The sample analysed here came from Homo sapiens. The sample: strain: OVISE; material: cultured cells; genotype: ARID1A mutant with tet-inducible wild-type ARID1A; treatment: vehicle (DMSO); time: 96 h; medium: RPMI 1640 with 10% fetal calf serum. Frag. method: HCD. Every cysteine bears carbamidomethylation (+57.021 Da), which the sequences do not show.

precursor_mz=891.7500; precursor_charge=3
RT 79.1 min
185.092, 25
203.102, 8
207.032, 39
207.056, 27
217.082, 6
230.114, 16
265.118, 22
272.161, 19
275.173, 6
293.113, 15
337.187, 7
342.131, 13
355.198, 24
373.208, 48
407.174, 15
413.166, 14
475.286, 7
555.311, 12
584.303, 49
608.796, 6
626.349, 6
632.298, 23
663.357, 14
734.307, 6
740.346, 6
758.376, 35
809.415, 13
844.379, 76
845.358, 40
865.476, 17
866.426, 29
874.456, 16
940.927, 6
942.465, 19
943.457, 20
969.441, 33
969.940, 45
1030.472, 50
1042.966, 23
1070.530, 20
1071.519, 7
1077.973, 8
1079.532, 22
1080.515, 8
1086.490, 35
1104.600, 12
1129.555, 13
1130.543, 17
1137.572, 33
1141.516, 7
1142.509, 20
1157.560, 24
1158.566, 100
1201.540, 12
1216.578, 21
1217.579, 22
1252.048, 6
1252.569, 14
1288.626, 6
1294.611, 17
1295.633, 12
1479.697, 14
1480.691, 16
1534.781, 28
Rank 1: AVTTQSFGSNAEGQHSGFGPQPNPEK isolated at M+1
Probability correct: 80%
Lower-ranked matches: AVTTQ[+0.9840]SFGSNAEGQHSGFGPQPNPEK, 10%
The extra dalton could be deamidation or an isotope peak.
Organism: Homo sapiens; Observed mass: 2672.228 Da (M+1 peak)
Matched peaks (best match): 272.161 [b3], 355.198 [b4-H2O], 373.208 [b4], 584.303 [y5], 740.346 [y14^2], 809.415 [y7], 866.426 [y8], 940.927 [y18^2], 969.441 [y19^2], 969.940 [y19^2 13C], 1042.966 [y20^2], 1070.530 [y10], 1077.973 [y21-NH3^2], 1086.490 [y21^2], 1141.516 [b23-H2O^2], 1157.560 [y11], 1158.566 [y11 13C], 1294.611 [y12], 1479.697 [y14], 1480.691 [y14 13C]